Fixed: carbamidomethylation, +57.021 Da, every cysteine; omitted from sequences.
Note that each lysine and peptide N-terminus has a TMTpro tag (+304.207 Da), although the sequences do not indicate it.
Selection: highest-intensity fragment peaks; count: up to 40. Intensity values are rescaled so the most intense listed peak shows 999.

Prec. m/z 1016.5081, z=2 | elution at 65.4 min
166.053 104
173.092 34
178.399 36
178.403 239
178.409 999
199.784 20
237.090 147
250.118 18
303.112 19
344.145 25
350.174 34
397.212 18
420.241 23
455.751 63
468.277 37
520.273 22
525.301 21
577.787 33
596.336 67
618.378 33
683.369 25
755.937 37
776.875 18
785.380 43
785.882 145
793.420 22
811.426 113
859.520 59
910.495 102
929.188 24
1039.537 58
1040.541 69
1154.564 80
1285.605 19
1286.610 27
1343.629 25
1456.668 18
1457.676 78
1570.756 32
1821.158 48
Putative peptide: YGASQVEDMGNIILAM[Oxidation]
How sure: almost certain
Next best: none
Modified residues: oxidation on M16
Calculated mass: 2030.9978 Da
Error: +1.9 ppm
From protein: Epithelial splicing regulatory protein 1 (ESRP1, Q6NXG1)
Residues: 176-191
Neutral mass: 2031.002 Da
Cleavage: one end was not made by the enzyme
Explained peaks: 166.05: y1; 237.09: y2; 350.17: y3; 468.28: b1; 525.30: b2; 596.34: b3; 683.37: b4; 811.43: b5; 910.50: b6; 1039.54: b7; 1154.56: b8; 1285.61: b9; 1456.67: b11; 173.09: y2-CH4SO; 793.42: b5-H2O; 303.11: int. MGN; 344.15: int. VED; 1040.54: b7 M+1; 1286.61: b9 M+1

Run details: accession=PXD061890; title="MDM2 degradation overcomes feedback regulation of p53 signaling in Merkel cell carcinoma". Derived from Homo sapiens. Peptides were generated by digestion with trypsin. Instrument: Orbitrap Fusion Lumos; fragmentation: HCD.